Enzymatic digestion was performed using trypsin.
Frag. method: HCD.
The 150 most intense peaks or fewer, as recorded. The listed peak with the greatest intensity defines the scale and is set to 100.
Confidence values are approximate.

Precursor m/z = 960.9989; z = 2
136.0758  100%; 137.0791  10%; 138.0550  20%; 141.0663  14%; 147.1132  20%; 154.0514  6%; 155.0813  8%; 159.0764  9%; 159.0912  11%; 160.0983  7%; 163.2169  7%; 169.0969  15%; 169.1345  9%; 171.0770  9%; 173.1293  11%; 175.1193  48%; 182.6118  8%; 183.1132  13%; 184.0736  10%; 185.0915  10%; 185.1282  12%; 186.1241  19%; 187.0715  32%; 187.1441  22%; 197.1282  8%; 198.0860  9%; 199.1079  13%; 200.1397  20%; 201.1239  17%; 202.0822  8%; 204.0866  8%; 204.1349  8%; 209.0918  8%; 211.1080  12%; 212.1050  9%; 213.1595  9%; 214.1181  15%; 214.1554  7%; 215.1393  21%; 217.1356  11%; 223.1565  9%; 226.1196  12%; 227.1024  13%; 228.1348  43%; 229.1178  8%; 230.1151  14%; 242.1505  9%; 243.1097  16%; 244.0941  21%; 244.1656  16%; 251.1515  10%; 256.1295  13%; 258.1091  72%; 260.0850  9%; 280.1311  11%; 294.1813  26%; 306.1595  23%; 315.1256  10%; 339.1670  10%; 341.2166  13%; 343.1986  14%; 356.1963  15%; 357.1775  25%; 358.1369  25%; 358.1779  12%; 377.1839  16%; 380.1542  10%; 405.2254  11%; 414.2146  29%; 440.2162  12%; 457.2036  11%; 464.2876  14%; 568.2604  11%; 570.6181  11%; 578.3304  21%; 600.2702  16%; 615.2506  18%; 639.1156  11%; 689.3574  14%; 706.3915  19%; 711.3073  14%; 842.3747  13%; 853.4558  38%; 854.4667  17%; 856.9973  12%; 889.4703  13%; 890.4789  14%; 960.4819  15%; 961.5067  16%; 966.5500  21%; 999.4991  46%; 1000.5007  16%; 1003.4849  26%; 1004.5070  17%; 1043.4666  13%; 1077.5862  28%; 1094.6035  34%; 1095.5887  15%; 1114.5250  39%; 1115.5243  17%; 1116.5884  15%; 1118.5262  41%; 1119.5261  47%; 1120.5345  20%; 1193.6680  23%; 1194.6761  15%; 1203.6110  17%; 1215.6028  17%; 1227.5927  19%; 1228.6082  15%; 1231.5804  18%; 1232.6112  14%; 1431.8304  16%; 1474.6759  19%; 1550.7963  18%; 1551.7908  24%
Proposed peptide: ADAINDQVQLFQNGIFK
Confidence: secure, 99%
Modified residues: none | Chemical formula: C86H133N23O27 | Matched intensity: 27% | Bond coverage: 13 of 16 | Neutral mass: 1919.983 Da
Fragment annotation: 147.11 y1, 159.08 a2, 187.07 b2, 230.12 a3, 258.11 b3, 294.18 y2, 341.22 int VQL, 356.20 int QVQ, 358.14 int NDQ, 457.20 int NDQV, 464.29 y4, 578.33 y5, 600.27 b6, 689.36 y6-NH3, 706.39 y6, 853.46 y7, 854.47 y7 isotope, 966.55 y8, 1077.59 y9-NH3, 1094.60 y9, 1193.67 y10, 1194.68 y10 isotope, 1215.60 b11, 1550.80 y13, 1551.79 y13 isotope